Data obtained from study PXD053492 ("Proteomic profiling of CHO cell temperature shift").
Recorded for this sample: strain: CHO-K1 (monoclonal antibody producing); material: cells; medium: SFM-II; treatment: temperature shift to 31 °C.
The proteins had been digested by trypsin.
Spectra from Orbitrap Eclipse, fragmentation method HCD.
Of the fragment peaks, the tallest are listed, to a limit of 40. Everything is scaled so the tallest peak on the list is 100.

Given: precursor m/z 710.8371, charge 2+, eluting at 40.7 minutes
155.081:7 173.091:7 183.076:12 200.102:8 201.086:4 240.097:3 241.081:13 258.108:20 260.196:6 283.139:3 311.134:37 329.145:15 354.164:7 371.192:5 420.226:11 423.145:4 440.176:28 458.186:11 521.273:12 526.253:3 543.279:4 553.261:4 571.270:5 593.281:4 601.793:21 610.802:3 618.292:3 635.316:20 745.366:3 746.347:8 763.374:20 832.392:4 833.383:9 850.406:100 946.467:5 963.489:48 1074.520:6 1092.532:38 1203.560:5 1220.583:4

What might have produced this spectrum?
EAQELSQNTC(cam)IK
Confidence in the match: 99%

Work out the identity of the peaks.
260.20 → y2
420.23 → y3
521.27 → y4
635.32 → y5
763.37 → y6
850.41 → y7
963.49 → y8
1092.53 → y9
1220.58 → y10
610.80 → y10++
201.09 → b2
329.15 → b3
458.19 → b4
571.27 → b5
618.29 → y5-NH3
745.37 → y6-H2O
746.35 → y6-NH3
832.39 → y7-H2O
833.38 → y7-NH3
946.47 → y8-NH3
1074.52 → y9-H2O
1203.56 → y10-NH3
601.79 → y10-H2O++
183.08 → b2-H2O
311.13 → b3-H2O
440.18 → b4-H2O
553.26 → b5-H2O
173.09 → a2
543.28 → a5
200.10 → int AQ
240.10 → int QE-H2O
258.11 → int QE
371.19 → int QEL

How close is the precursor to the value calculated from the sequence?
The m/z calculates to 710.8405, so the error is -4.7 ppm.

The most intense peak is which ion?
That peak, m/z 850.406, is y7: the last 7 residues (SQNTCIK), charge 1+.

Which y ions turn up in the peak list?
y2, y3, y4, y5, y6, y7, y8, y9 and y10.

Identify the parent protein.
Nucleolar RNA helicase 2 (LOC100774208, A0A8C2MB35), residues 445 to 456 (other genes whose proteins hold it: 1).